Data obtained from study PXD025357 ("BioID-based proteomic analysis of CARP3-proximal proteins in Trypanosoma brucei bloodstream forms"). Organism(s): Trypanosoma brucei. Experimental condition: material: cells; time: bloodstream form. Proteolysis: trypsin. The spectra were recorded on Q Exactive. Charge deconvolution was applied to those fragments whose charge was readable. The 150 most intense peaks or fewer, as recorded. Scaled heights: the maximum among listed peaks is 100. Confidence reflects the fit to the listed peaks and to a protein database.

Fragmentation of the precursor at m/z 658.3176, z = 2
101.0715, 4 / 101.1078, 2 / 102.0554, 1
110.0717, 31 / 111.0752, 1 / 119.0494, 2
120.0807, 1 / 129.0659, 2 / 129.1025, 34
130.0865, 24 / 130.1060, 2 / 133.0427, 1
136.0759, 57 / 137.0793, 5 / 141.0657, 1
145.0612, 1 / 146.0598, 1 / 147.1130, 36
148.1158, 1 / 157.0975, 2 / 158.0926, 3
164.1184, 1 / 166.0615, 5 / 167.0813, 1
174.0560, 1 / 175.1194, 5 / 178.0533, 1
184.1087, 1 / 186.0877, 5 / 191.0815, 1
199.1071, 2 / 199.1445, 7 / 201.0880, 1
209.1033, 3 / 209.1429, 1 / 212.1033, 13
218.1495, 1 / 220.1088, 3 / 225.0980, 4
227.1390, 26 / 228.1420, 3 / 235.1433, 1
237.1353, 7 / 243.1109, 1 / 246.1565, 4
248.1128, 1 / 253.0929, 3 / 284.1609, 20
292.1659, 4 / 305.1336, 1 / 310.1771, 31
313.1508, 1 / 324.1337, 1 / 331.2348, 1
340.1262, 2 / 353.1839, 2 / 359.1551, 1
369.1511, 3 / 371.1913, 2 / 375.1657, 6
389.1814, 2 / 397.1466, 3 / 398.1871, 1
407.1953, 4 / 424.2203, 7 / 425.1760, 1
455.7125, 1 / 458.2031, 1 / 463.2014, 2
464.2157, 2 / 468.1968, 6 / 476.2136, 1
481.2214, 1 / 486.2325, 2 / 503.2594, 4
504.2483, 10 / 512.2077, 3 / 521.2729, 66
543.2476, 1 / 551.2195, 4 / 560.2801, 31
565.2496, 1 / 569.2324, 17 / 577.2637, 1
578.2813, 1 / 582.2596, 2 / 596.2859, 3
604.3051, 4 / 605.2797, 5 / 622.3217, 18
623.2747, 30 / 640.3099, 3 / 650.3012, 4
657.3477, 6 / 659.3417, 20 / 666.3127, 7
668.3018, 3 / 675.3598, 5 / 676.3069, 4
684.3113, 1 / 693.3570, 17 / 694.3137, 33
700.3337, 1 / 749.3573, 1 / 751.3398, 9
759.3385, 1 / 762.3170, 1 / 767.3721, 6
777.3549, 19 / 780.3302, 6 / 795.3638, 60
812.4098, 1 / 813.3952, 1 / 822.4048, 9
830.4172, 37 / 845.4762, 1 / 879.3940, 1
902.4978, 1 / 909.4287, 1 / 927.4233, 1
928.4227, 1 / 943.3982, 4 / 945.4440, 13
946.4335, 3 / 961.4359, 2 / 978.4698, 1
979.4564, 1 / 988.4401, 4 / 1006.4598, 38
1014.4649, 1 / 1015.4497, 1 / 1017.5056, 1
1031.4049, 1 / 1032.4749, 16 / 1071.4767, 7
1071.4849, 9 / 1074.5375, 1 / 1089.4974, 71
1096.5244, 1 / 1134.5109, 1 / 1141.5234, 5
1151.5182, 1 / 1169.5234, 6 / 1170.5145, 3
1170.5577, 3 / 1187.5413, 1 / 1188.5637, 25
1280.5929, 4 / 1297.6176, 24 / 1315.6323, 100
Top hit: [Formyl]-VVGSDHATPNYK - 90%
Error: +0.2 ppm
Share of listed intensity explained: 77%
Protein: Acetyl-CoA carboxylase, putative (Tb08.10K10.720, Q57YR7)
Observed mass: 1314.621 Da
Order not fixed by the main ion series: none
Explained peaks:
101.1078,immonium K
110.0717,immonium H
111.0752,immonium H isotope
129.1025,y1-H2O
130.0865,y1-NH3
130.1060,y1-H2O isotope
136.0759,immonium Y
137.0793,immonium Y isotope
145.0612,internal GS
147.1130,y1
148.1158,y1 isotope
157.0975,internal VG
184.1087,internal PN-CO
199.1071,internal TP
199.1445,a2
209.1033,internal HA
212.1033,internal PN
225.0980,internal DH-CO
227.1390,b2
228.1420,b2 isotope
253.0929,internal DH
284.1609,b3
292.1659,y2-H2O
310.1771,y2
313.1508,internal TPN
340.1262,internal SDH
353.1839,b4-H2O
359.1551,internal VGSD
371.1913,b4
375.1657,internal PNY
389.1814,b8-H2O^2+
397.1466,internal GSDH
398.1871,b8^2+
407.1953,y3-NH3
424.2203,y3
425.1760,internal DHAT
464.2157,y8-H2O^2+
476.2136,internal TPNY
503.2594,y4-H2O
504.2483,y4-NH3
521.2729,y4
604.3051,y5-H2O
622.3217,y5
623.2747,b6
676.3069,b7-H2O
693.3570,y6
694.3137,b7
767.3721,a8
777.3549,b8-H2O
795.3638,b8
812.4098,y7-H2O
813.3952,y7-NH3
830.4172,y7
928.4227,y8-NH3
945.4440,y8
978.4698,a10
988.4401,b10-H2O
1006.4598,b10
1014.4649,y9-H2O
1015.4497,y9-NH3
1032.4749,y9
1071.4849,y10-H2O
1089.4974,y10
1141.5234,a11
1151.5182,b11-H2O
1169.5234,b11
1170.5577,y11-H2O
1188.5637,y11
1315.6323,precursor